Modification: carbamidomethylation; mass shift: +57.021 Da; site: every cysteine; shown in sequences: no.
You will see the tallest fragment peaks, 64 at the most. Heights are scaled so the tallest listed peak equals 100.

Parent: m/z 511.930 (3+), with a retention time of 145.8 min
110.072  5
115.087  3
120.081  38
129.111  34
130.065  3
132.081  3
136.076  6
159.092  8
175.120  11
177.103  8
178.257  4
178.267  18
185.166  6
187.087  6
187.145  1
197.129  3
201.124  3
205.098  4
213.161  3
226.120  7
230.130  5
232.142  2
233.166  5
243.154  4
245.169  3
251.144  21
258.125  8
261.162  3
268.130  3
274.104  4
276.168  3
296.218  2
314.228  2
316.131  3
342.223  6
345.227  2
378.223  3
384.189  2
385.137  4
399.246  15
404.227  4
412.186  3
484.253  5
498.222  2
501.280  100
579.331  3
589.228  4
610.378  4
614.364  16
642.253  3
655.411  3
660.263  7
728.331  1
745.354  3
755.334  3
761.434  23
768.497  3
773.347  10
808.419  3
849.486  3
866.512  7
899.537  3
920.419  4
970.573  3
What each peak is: y1 175.120; y2 276.168; y3 404.227; y4 501.280; y4^2+ 251.144; y5 614.364; y6 761.434; b2 258.125; b5 589.228; b6 660.263; b7 773.347; b8 920.419; y4-NH3 484.253; b6-H2O 642.253; b7-H2O 755.334; a2 230.130; a7 745.354; internal-PQ 226.120; internal-LF-CO 233.166; internal-LF 261.162; internal-SDA 274.104; internal-WE 316.131; F immonium 120.081; W immonium 159.092
ID: AWESDALFLPQTR
ID confidence: 99%
Could also be: none in contention
Modifications: none
Molecular formula: C70H104N18O21
Calculated monoisotopic mass: 1532.7623 Da
Intensity explained: 61%
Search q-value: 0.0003
Protein match: Exodeoxyribonuclease III protein (xthA2, Q2K978)
Position in protein: 166-178

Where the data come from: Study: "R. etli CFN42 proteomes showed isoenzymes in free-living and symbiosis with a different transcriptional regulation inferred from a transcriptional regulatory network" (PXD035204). Sample from Rhizobium etli CFN 42. Sample conditions: strain: CFN42; material: bacteroids from root nodules; setting: symbiosis with Phaseolus vulgaris; time: 18 days post-inoculation. Digestion: trypsin. Instrument used: LTQ. Fragmentation used: HCD.